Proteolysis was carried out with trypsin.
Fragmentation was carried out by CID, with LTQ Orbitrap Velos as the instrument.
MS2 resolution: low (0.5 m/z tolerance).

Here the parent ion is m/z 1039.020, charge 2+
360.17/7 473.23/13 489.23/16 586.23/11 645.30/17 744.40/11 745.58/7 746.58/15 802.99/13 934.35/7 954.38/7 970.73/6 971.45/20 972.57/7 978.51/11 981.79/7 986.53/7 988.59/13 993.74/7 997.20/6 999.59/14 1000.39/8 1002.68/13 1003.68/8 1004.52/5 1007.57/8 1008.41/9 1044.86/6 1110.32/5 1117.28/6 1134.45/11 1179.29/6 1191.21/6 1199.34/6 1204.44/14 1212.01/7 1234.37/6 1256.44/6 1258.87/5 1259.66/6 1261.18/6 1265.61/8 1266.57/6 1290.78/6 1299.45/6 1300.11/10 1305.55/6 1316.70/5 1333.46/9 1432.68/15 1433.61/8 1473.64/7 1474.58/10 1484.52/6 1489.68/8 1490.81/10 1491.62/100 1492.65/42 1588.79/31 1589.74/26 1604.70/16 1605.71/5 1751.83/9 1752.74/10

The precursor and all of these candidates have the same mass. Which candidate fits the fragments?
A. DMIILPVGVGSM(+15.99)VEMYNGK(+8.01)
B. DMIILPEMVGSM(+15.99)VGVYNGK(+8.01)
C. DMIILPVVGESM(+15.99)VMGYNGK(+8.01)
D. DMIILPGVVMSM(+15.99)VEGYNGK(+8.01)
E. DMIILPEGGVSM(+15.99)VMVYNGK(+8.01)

Pick B, DMIILPEMVGSM(+15.99)VGVYNGK(+8.01). How many b and y ions does each candidate match? 11 for A, 19 for B, 11 for C, 12 for D and 14 for E.

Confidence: probable
Also possible: DMIILPEM(+15.99)VGSMVGVYNGK(+8.01) [outside chance]
Explained peaks (top candidate):
360.17 → b3+
473.23 → b4+
489.23 → y4+
586.23 → b5+
645.30 → y6+
744.40 → y7+
745.58 → y7+ 13C
746.58 → y14++
802.99 → y15++
978.51 → y9+
1134.45 → y11+
1265.61 → y12+
1266.57 → y12+ 13C
1305.55 → a12+
1333.46 → b12+
1432.68 → b13+
1433.61 → b13+ 13C
1473.64 → y14-H2O+
1474.58 → y14-NH3+
1489.68 → b14+
1491.62 → y14+
1492.65 → y14+ 13C
1588.79 → b15+
1589.74 → b15+ 13C
1604.70 → y15+
1605.71 → y15+ 13C
1751.83 → b16+
1752.74 → b16+ 13C